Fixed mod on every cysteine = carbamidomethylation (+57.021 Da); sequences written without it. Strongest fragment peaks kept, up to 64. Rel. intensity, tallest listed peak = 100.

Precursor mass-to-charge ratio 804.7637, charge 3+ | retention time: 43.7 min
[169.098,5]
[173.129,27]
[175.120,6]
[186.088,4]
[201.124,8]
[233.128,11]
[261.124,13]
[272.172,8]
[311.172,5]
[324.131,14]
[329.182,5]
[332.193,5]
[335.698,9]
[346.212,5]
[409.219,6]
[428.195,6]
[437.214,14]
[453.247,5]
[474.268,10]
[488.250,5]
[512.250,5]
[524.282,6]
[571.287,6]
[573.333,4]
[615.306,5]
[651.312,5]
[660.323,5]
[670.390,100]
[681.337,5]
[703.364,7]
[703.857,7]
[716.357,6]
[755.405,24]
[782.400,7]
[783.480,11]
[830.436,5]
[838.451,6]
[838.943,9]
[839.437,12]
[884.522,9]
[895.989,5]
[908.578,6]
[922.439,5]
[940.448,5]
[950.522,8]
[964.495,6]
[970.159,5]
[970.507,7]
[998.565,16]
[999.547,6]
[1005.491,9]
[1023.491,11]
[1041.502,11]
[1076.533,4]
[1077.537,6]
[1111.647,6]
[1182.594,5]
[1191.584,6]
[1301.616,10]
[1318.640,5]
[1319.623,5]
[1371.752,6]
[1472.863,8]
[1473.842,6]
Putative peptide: GEHLPFSATTPYINTIPVGAQAK
Estimated probability: 0.99
PTMs: none; Monoisotopic mass: 2411.2485 Da; Bonds covered: 13 of 22; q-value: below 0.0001; From protein: Pyruvate dehydrogenase E1 component (aceE, A0AB74DAP9); Protein positions: 57-79; Observed mass: 2411.269 Da; Order not fixed by the main ion series: G1-H3, P5-F6, S7-T9, P11-Y12, G19-A20, Q21-K23
Fragment annotation: {"670.39": "y7", "998.57": "y10", "437.21": "b4", "324.13": "b3", "261.12": "int(PY)", "1041.50": "b10", "783.48": "y8", "1023.49": "b10-H2O", "233.13": "int(PY-CO)", "474.27": "y5", "1301.62": "b12", "335.70": "y7^2+", "884.52": "y9", "201.12": "y2-NH3", "1111.65": "y11", "409.22": "a4", "524.28": "int(PVGAQA)", "922.44": "b9-H2O", "329.18": "y3-NH3", "512.25": "b10-H2O^2+", "488.25": "int(PYIN)", "453.25": "int(PVGAQ)", "681.34": "b6", "651.31": "b12^2+", "346.21": "y3", "940.45": "b9", "573.33": "y6"}

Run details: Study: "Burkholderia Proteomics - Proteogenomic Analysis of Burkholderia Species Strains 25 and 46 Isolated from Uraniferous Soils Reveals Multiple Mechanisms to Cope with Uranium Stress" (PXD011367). The sample comes from Burkholderia sp. H5.7(2011). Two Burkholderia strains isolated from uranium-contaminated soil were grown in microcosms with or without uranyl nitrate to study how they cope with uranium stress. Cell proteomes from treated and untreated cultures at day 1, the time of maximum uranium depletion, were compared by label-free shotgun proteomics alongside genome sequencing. The sample: strain: SRS-46; genome: SAMN08567954; material: cells; treatment: untreated (no uranium); dose: 0 µM uranium; time: 1 day; medium: 4 M medium with 0.04% yeast extract. Protease for the digest: trypsin. Instrument of acquisition: Q Exactive.